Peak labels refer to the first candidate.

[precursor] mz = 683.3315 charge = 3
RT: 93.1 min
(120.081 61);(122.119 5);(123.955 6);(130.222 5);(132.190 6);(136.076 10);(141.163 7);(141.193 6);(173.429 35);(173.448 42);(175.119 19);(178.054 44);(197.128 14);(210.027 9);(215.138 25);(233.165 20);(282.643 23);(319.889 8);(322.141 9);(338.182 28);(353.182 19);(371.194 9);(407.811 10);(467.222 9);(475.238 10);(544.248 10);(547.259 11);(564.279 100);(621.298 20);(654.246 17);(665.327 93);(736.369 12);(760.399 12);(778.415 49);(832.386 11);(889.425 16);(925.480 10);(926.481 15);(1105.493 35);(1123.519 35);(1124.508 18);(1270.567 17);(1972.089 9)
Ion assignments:
175.119,y1 +R
338.182,y2 +Y
467.222,y3 +E
564.279,y4 +P
282.643,y4++
665.327,y5 +T
778.415,y6 +L
925.480,y7 +F
371.194,b3 +ELQ
736.369,b6 +VHE
1123.519,b10
1270.567,b11 +F
547.259,y4-NH3
760.399,y6-H2O
1124.508,y9-NH3
353.182,b3-H2O
889.425,b8-H2O
1105.493,b10-H2O
215.138,a2
120.081,immonium F
136.076,immonium Y
Sequence: ELQVHEGNTDFLTPEYR
How sure: 99%
Competing matches: none found
PTMs: none
Formula: C90H134N24O31
Calculated mass: 2046.9647 Da
Error: +3.9 ppm
Matched intensity: 66%
Bonds covered: 9 of 16
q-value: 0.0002
From protein: BBSome complex member BBS7 (Bbs7, Q8K2G4)
Taxon: Mus musculus
Neutral mass: 2046.973 Da
Residues whose order the peaks leave open: E1-Q3, V4-E6, G7-D10

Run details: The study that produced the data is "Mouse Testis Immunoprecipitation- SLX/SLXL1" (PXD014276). Origin (species): Mus musculus. Recorded for this sample: material: testis lysate; treatment: SLX/SLXL1 antibody immunoprecipitation. Protein digestion was performed with trypsin. Fragment ions were generated by HCD.